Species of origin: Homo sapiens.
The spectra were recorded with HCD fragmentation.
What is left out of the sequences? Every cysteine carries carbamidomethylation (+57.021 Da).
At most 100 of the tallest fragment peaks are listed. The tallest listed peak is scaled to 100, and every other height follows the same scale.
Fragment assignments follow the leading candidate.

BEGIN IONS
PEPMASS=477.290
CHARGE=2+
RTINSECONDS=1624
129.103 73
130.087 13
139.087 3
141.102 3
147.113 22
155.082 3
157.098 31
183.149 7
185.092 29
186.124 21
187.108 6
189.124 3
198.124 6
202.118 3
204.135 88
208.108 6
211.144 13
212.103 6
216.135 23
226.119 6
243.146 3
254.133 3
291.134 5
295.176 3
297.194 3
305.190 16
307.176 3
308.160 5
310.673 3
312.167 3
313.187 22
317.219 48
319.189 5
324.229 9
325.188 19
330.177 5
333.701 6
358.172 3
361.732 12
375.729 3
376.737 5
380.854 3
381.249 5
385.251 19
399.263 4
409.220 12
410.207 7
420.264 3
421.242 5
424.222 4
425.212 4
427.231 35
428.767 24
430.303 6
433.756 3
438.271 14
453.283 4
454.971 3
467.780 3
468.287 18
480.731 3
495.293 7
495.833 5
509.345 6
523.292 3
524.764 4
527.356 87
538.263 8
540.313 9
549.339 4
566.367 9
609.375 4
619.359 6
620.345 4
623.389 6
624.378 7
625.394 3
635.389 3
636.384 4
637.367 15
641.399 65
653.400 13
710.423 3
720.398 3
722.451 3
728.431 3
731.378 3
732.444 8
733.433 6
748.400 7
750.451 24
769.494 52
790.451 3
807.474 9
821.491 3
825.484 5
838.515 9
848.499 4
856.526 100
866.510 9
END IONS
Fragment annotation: 147.11 y1 +K, 204.14 y2 +G, 317.22 y3 +L, 430.30 y4 +L, 527.36 y5 +P, 641.40 y6 +N, 769.49 y7 +K, 385.25 y7++, 856.53 y8 +S, 428.77 y8++, 185.09 b2 +PS, 313.19 b3 +K, 427.23 b4 +N, 637.37 b6 +PL, 319.19 b6++, 750.45 b7 +L, 375.73 b7++, 807.47 b8 +G, 129.10 y1-H2O, 130.09 y1-NH3, 186.12 y2-H2O, 187.11 y2-NH3, 624.38 y6-NH3, 376.74 y7-NH3++, 838.52 y8-H2O, 295.18 b3-H2O, 409.22 b4-H2O, 410.21 b4-NH3, 254.13 b5-NH3++, 619.36 b6-H2O, 620.35 b6-NH3, 310.67 b6-NH3++, 732.44 b7-H2O, 790.45 b8-NH3, 157.10 a2, 609.38 a6, 468.29 parent-H2O++, 183.15 internal-PL-CO, 198.12 internal-SK-H2O, 211.14 internal-PL, 212.10 internal-NP, 216.14 internal-SK, 243.15 internal-KN, 312.17 internal-SKN-H2O, 324.23 internal-PLL, 325.19 internal-NPL, 330.18 internal-SKN, 381.25 internal-PLLG, 438.27 internal-NPLL, 453.28 internal-KNPL
First choice: PSKNPLLGK
Chance of being right: 90%
Elemental formula: C43H76N12O12; Calculated monoisotopic mass: 952.5706 Da; Neutral mass: 952.565 Da; Order not fixed by the main ion series: none